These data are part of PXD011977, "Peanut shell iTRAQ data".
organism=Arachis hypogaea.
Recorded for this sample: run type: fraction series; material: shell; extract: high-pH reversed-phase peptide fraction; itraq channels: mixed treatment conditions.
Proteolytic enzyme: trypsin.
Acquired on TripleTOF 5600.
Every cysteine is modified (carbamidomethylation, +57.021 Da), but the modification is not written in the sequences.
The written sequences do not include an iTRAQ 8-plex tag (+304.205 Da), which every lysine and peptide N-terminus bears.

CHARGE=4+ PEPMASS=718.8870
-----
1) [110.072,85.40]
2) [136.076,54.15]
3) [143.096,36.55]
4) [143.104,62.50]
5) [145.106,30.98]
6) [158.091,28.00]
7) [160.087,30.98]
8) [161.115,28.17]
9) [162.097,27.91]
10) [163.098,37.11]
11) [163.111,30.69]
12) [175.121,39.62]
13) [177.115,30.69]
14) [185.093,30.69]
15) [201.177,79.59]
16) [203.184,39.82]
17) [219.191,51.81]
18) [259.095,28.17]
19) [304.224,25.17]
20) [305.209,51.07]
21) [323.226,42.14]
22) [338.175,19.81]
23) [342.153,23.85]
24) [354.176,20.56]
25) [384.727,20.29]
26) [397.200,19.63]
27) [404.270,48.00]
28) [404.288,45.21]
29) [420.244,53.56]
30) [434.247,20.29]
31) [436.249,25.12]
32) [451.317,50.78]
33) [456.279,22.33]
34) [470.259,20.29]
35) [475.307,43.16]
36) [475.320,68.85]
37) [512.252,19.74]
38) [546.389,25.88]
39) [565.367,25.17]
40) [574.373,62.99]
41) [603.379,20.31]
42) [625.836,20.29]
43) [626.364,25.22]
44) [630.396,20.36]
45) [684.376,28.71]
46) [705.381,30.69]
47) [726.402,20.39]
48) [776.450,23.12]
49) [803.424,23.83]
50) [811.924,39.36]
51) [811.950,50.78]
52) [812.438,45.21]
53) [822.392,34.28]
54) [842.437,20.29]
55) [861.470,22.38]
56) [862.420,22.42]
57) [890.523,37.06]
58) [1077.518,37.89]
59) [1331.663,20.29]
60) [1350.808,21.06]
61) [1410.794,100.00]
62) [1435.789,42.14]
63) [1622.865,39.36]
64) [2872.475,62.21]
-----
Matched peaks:
mz,ion
175.12,y1 +R
822.39,y7
1410.79,y9 +KR
1622.87,y11 +PD
811.95,y11++
404.29,b1 +V
475.32,b2 +A
625.84,b10++
158.09,y1-NH3
803.42,y11-NH3++
546.39,a3
110.07,immonium H
136.08,immonium Y
Best candidate: VAVHGGNPVDPDKRPWGSGYR 90%
Calculated mass: 2871.5354 Da
Precursor error: -5.7 ppm
Bonds covered: 6 of 20
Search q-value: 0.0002
Protein's organism: Arachis hypogaea
Stretches of unproven order: V3-D10, P11-D12, K13-R14, P15-Y20